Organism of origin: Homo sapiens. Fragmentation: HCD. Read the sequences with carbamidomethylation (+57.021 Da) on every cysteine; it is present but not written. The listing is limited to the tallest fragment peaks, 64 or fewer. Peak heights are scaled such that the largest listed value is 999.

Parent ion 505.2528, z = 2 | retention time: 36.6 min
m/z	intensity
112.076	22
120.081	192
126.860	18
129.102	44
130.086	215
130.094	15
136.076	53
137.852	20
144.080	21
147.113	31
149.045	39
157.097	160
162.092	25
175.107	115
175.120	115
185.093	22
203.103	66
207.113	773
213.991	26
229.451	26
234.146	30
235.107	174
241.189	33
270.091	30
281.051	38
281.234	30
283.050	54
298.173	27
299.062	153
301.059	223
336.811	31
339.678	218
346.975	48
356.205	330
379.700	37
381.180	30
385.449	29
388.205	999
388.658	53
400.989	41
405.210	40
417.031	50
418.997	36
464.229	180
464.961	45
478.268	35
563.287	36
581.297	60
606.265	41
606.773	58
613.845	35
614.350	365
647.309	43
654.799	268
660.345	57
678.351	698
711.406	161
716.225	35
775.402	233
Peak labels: 120.081 is imm. F; 129.102 is y1-H2O; 130.086 is y1-NH3; 147.113 is y1; 157.097 is internal PS-CO; 185.093 is internal PS; 207.113 is a2; 234.146 is y2; 235.107 is b2; 339.678 is y6²⁺; 356.205 is y7-CH4SO²⁺; 381.180 is y3; 388.205 is y7²⁺; 563.287 is y5-H2O; 581.297 is y5; 614.350 is y6-CH4SO; 660.345 is y6-H2O; 678.351 is y6; 711.406 is y7-CH4SO; 775.402 is y7
Leading candidate: SFPPSLM(ox)SK (confidence 0.98)
Formula: C45H72N10O14S; Error: -3.9 ppm; Explained intensity: 68%; Cleavages seen: 6 of 8; Protein match: AF4/FMR2 family member 4 (AFF4, Q9UHB7); Observed mass: 1008.491 Da; Order not fixed by the main ion series: S1-F2, S5-L6